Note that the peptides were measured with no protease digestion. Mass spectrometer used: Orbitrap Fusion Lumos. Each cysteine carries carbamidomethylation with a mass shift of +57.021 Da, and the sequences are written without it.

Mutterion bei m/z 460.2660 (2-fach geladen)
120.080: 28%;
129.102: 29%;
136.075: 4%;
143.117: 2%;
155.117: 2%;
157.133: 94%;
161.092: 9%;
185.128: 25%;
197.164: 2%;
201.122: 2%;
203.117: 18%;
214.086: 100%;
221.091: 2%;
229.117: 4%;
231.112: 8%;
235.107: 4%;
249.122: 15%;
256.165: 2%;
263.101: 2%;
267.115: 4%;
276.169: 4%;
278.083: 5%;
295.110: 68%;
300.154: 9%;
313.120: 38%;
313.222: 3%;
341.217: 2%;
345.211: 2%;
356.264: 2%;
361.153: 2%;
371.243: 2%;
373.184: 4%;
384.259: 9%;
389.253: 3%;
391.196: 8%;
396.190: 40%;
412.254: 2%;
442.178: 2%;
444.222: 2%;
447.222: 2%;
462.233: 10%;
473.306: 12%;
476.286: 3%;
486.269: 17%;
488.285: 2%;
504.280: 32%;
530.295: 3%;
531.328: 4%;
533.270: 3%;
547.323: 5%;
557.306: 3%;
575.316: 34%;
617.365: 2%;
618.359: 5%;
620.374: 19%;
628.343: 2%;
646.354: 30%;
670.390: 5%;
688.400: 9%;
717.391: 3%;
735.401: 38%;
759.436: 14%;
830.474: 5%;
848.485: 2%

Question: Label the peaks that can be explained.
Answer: 157.133 = a2+, 735.401 = y7+, 575.316 = b5+, 504.280 = int. LDFK, 120.080 = immonium F, 185.128 = b2+, 620.374 = y6+, 759.436 = b7+, 473.306 = y5+, 300.154 = b3+, 688.400 = b6+, 384.259 = int. KLAA, 161.092 = y2+, 391.196 = int. DFK, 547.323 = a5+, 670.390 = b6-H2O+, 830.474 = b8+, 717.391 = y7-H2O+, 313.222 = int. KLA, 557.306 = b5-H2O+, 389.253 = int. FKL, 447.222 = b4+, 345.211 = y4+, 848.485 = y8+, 256.165 = int. LAA

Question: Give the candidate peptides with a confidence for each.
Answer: ALDFKLAAA
Conf.: 99%

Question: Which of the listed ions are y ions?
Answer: y2, y4, y5, y6, y7 and y8.